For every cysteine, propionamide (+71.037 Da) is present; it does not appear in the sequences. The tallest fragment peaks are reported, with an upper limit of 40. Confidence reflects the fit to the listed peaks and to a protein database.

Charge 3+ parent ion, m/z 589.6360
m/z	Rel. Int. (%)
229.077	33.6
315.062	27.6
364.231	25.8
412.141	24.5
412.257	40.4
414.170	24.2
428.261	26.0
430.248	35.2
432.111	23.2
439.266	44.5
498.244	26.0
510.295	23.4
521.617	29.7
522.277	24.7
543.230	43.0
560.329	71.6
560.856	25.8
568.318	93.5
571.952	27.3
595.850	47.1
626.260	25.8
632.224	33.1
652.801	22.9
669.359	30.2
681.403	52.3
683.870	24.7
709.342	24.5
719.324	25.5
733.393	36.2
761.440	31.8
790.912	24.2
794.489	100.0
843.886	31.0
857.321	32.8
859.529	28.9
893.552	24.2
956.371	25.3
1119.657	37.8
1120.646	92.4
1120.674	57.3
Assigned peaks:
y6 568.32
y7 +L 681.40
y8 +I 794.49
y9 +V 893.55
y11 +PE 1119.66
y11++ 560.33
y12++ +A 595.85
y14++ +TC 733.39
y15++ +D 790.91
internal ILH 364.23
Rank 1: WDTCAPEVILHAVGGK [very high]
Modified residues: only the fixed ones
Monoisotopic mass: 1765.8821 Da
Mass error: +2.3 ppm
Cleavages seen: 8 of 15
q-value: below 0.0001
Protein match: 3'(2'),5'-bisphosphate nucleotidase 1 (BPNT1, O95861)
Location: 246-261
Taxon: Homo sapiens
Observed mass: 1765.886 Da
Order taken from the database: T3-C4, P6-E7, H11-K16

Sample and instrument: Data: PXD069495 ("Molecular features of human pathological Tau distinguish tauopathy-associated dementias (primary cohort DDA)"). Source species: Homo sapiens. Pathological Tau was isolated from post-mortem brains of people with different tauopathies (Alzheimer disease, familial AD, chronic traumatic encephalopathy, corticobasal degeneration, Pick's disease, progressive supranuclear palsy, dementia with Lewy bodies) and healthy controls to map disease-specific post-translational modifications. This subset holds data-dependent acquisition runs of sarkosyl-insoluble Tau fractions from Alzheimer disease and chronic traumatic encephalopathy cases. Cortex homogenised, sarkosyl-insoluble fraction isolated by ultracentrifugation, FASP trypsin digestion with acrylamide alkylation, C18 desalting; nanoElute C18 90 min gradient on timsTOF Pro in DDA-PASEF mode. The peptides come from proteins digested with trypsin. Mass spectrometer: timsTOF Pro.